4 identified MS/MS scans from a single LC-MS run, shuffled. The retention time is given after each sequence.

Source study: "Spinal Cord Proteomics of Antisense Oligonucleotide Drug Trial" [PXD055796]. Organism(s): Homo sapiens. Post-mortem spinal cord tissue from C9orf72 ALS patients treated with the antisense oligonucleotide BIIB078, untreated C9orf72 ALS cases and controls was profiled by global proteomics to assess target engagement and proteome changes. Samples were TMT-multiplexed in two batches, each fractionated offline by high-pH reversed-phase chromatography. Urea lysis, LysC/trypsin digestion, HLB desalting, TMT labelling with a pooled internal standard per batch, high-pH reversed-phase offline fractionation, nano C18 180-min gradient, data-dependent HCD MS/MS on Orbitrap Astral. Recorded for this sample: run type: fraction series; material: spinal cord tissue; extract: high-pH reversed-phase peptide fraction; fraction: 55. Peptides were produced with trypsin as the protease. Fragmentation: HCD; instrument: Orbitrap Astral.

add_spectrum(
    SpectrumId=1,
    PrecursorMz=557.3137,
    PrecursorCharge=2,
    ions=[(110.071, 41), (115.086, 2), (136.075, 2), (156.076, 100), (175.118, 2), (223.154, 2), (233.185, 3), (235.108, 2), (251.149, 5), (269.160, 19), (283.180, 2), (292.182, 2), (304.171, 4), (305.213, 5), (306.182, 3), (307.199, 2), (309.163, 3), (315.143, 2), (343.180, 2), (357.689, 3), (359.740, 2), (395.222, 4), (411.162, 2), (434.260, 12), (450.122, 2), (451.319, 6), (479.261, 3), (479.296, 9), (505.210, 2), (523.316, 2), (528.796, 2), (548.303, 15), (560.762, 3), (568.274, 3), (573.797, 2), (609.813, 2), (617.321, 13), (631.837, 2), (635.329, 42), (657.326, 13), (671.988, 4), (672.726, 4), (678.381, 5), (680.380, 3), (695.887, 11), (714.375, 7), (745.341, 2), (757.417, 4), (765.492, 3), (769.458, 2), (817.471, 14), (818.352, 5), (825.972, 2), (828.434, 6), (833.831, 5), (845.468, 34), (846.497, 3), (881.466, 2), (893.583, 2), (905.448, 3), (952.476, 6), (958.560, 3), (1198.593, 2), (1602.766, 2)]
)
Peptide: (tmtpro)-ENSPLLH
Confidence in the match: 0.90
Assignments:
110.071	imm(H)
156.076	y1+
251.149	y2-H2O+
269.160	y2+
305.213	tag ion
434.260	b1+
479.296	y4+
548.303	b2+
617.321	b3-H2O+
635.329	b3+
680.380	y6+
714.375	b4-H2O+
817.471	a5+
828.434	b5-NH3+
845.468	b5+
958.560	b6+
tR = 2.9 min

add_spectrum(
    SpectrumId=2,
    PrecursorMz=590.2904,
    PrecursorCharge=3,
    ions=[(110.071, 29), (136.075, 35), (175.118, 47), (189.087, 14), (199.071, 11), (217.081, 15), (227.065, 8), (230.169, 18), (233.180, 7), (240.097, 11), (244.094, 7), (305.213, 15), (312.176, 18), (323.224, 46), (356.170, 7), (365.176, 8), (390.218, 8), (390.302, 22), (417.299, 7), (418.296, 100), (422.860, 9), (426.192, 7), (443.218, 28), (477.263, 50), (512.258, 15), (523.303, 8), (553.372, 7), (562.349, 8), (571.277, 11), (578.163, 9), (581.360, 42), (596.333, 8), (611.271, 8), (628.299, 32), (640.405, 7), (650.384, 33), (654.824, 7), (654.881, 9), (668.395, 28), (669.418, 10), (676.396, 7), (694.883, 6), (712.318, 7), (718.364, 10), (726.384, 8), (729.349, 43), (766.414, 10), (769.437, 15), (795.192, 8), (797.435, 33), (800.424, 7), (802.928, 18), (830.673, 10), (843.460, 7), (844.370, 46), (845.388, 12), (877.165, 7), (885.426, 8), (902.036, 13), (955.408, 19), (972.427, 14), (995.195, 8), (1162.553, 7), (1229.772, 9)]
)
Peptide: (tmtpro)-IYSEQDTGQMHR
Confidence in the match: 0.99
Assignments:
110.071	imm(H)
136.075	imm(Y)
175.118	y1+
189.087	internal-SE-CO
199.071	internal-SE-H2O
217.081	internal-SE
244.094	internal-QD
305.213	tag ion
312.176	y2+
356.170	y6-H2O++
365.176	y6++
390.302	a1+
418.296	b1+
426.192	y3-NH3+
443.218	y3+
553.372	a2+
571.277	y4+
581.360	b2+
611.271	y5-NH3+
628.299	y5+
640.405	a3+
650.384	b3-H2O+
668.395	b3+
712.318	y6-NH3+
729.349	y6+
769.437	a4+
797.435	b4+
844.370	y7+
955.408	y8-NH3+
972.427	y8+
tR = 1.8 min

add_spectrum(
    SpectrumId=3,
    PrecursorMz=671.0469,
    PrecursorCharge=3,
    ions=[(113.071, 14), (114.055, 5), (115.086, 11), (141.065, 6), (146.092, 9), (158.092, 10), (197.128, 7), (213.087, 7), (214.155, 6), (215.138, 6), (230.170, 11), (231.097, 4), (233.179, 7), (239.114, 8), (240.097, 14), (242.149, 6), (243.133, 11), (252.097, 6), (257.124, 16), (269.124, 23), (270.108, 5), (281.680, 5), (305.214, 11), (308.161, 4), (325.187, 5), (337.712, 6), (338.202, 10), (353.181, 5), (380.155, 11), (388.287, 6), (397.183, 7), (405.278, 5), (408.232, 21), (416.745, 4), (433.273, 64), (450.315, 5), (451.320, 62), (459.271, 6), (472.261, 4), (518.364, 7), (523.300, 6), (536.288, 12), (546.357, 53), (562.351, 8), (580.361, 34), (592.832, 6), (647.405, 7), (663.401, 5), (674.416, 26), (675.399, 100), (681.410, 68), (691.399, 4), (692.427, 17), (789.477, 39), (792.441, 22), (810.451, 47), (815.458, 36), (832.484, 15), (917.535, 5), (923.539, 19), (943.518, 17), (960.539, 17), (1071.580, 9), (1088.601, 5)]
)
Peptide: (tmtpro)-QLER(cit)QQLETEK(tmtpro)
Confidence in the match: 0.90
Assignments:
213.087	internal-ET-H2O
214.155	internal-QL-CO
215.138	internal-LE-CO
231.097	internal-ET
242.149	internal-QL
243.133	internal-LE
257.124	internal-QQ
281.680	y2-H2O++
305.214	tag ion
405.278	a1+
408.232	b4-NH3++
416.745	b4++
433.273	b1+
451.320	y1+
472.261	b5-NH3++
518.364	a2+
536.288	b6-NH3++
546.357	b2+
562.351	y2-H2O+
580.361	y2+
592.832	b7-NH3++
647.405	a3+
663.401	y3-H2O+
675.399	b3+
681.410	y3+
792.441	y4-H2O+
810.451	y4+
815.458	b4-NH3+
832.484	b4+
923.539	y5+
943.518	b5-NH3+
960.539	b5+
1071.580	b6-NH3+
1088.601	b6+
tR = 4.1 min

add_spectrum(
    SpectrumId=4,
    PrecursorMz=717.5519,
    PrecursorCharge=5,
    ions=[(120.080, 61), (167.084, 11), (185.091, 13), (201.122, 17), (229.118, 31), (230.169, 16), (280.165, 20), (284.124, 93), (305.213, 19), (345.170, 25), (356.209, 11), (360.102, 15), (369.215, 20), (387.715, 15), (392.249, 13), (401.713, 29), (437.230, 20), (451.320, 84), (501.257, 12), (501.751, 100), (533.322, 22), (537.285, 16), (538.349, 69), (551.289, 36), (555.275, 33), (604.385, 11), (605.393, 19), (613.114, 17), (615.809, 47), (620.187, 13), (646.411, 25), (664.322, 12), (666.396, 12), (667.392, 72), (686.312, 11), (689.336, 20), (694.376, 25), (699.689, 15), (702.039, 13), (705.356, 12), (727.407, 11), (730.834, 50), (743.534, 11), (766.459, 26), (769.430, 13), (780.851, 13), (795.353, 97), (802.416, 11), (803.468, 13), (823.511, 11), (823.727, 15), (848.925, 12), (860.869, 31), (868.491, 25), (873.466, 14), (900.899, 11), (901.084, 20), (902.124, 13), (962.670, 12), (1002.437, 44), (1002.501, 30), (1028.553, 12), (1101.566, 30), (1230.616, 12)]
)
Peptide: (tmtpro)-SHC(cam)IAEVEN(deam)DEMPADLPSLAADFVESK(tmtpro)
Confidence in the match: 0.95
Assignments:
120.080	imm(F)
185.091	internal-PS
201.122	internal-SL
229.118	internal-EV
284.124	internal-PAD
305.213	tag ion
345.170	b3++
360.102	internal-EN(deam)D
369.215	internal-PSLA
392.249	b1+
401.713	b4++
437.230	b5++
451.320	y1+
501.751	b6++
538.349	y2+
551.289	b7++
555.275	internal-PSLAAD
615.809	b8++
664.322	b9-H2O++
667.392	y3+
689.336	b3+
730.834	b10++
766.459	y4+
795.353	b11++
802.416	b4+
860.869	b12++
873.466	b5+
900.899	b13-NH3++
1002.437	b15++
1002.501	b6+
1028.553	y6+
1101.566	b7+
1230.616	b8+
tR = 14.1 min